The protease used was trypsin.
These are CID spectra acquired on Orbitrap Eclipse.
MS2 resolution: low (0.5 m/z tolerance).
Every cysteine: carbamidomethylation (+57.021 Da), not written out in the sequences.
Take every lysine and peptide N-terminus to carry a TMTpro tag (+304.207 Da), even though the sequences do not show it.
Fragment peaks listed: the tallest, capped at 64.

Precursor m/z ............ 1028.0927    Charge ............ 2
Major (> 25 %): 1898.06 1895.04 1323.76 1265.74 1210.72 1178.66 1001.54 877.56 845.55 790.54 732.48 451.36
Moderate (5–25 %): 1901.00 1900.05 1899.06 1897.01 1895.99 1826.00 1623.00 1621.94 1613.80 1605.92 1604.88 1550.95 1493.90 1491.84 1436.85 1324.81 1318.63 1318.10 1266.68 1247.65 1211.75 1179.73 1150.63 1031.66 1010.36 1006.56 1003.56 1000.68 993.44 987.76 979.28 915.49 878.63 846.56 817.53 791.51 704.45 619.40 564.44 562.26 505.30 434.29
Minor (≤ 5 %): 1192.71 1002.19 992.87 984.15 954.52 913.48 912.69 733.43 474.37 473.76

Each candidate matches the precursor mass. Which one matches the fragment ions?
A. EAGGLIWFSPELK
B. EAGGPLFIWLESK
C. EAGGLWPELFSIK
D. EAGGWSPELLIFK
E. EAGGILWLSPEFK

Pick A, EAGGLIWFSPELK.

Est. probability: 0.99
Ions assigned:
y1	451.36
y2	564.44
y4	790.54
y5	877.56
y7	1210.72
y8	1323.76
y9	1436.85
y10	1493.90
y11	1550.95
y12	1621.94
b1	434.29
b2	505.30
b3	562.26
b4	619.40
b5	732.48
b6	845.55
b7	1031.66
b8	1178.66
b9	1265.74
b11	1491.84
b12	1604.88
y6-H2O	1006.56
y7-H2O	1192.71
b9-H2O	1247.65
a5	704.45
a6	817.53
a8	1150.63
b5 M+1	733.43
y4 M+1	791.51
b6 M+1	846.56
y5 M+1	878.63
b8 M+1	1179.73
y7 M+1	1211.75
b9 M+1	1266.68
y8 M+1	1324.81
b12 M+1	1605.92
y12 M+1	1623.00